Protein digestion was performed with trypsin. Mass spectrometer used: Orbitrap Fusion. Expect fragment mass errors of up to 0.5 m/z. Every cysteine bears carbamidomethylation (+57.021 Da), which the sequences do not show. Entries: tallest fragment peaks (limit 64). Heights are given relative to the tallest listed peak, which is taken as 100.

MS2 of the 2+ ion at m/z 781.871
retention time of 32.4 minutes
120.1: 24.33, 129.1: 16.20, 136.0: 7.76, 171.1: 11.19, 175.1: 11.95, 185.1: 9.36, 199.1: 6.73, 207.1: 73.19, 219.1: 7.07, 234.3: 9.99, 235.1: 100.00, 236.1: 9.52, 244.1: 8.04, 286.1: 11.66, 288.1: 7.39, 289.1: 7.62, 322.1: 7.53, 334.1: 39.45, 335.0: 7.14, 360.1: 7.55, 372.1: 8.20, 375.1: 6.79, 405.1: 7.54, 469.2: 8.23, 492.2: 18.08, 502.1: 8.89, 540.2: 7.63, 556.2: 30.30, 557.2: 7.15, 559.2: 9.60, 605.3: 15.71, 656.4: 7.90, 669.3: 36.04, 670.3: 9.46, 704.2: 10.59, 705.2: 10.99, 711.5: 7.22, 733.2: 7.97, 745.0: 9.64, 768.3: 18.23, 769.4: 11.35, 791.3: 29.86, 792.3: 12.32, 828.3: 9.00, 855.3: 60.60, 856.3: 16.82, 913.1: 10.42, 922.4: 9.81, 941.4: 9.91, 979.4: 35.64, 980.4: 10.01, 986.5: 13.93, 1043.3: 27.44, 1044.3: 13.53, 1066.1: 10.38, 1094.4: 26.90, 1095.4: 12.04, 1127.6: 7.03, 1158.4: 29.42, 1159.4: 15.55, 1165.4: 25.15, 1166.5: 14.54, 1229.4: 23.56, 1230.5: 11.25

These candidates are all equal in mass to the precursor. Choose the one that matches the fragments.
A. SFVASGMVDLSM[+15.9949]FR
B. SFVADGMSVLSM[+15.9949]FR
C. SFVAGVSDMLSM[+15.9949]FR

B, that is, SFVADGMSVLSM[+15.9949]FR. Matched b and y ions stand at 12 for A, 15 for B and 12 for C.

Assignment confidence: 99%
Annotation: 175.1 -> y1, 322.1 -> y2, 469.2 -> y3, 556.2 -> y4, 669.3 -> y5, 768.3 -> y6, 855.3 -> y7, 986.5 -> y8, 1043.3 -> y9, 1158.4 -> y10, 1229.4 -> y11, 235.1 -> b2, 334.1 -> b3, 405.1 -> b4, 1094.4 -> b11, 502.1 -> b5-H2O, 559.2 -> b6-H2O, 207.1 -> a2, 492.2 -> a5, 979.4 -> a10, 120.1 -> imm(F), 557.2 -> y4 13C, 670.3 -> y5 13C, 769.4 -> y6 13C, 856.3 -> y7 13C, 1044.3 -> y9 13C, 1095.4 -> b11 13C, 1159.4 -> y10 13C, 1230.5 -> y11 13C